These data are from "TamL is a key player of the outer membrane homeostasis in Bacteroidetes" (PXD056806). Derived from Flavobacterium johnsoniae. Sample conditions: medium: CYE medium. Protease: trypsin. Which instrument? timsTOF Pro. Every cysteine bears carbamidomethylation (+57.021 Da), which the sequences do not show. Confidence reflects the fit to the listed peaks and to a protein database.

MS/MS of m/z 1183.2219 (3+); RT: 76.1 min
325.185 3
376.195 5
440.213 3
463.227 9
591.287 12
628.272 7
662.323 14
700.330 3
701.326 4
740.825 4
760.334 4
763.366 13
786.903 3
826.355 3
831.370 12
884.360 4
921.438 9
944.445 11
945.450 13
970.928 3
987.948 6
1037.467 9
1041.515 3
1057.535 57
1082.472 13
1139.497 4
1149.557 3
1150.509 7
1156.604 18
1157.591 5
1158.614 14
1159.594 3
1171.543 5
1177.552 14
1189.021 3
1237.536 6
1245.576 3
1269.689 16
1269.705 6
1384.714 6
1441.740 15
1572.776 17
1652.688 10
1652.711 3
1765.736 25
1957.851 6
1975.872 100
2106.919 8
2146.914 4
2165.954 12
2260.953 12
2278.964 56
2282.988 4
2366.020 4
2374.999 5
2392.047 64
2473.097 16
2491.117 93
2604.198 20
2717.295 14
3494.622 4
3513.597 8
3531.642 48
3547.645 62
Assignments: 376.195 -> y4 | 463.227 -> y5 +S | 591.287 -> y6 +Q | 662.323 -> y7 +A | 763.366 -> y8 +T | 921.438 -> y10 +GT | 1150.509 -> y12 +ND | 826.355 -> y17++ | 1765.736 -> y18 +N | 1975.872 -> y20 +PI | 2106.919 -> y21 +M | 1082.472 -> y22++ +G | 2278.964 -> y23 +D | 2392.047 -> y24 +I | 2491.117 -> y25 +V | 2604.198 -> y26 +I | 2717.295 -> y27 +L | 700.330 -> b7 | 831.370 -> b8 +M | 944.445 -> b9 +L | 1057.535 -> b10 +I | 1156.604 -> b11 +V | 1269.689 -> b12 +I | 1384.714 -> b13 +D | 1441.740 -> b14 +G | 1572.776 -> b15 +M | 1957.851 -> y20-H2O | 2146.914 -> y22-NH3 | 2260.953 -> y23-H2O | 2473.097 -> y25-H2O | 440.213 -> b5-NH3 | 1177.552 -> precursor-NH3+++ | 3547.645 -> precursor | 325.185 -> internal PIN | 945.450 -> b9 isotope
First choice: AIGQSNEMLIVIDGMPINN(+0.98)GNNTNDGTTAQSSGGR, probability 60%; else AIGQSNEMLIVIDGMPINNGN(+0.98)NTNDGTTAQSSGGR, probability 20%; else AIGQSNEMLIVIDGMPINNGNN(+0.98)TNDGTTAQSSGGR, probability 15%
The site of the modification is ambiguous.
Source protein: SusC-like TonB-dependent receptor (Fjoh_0403, A5FMY7)
Position in protein: 172-206
Taxon: Flavobacterium johnsoniae
Precursor neutral mass: 3546.644 Da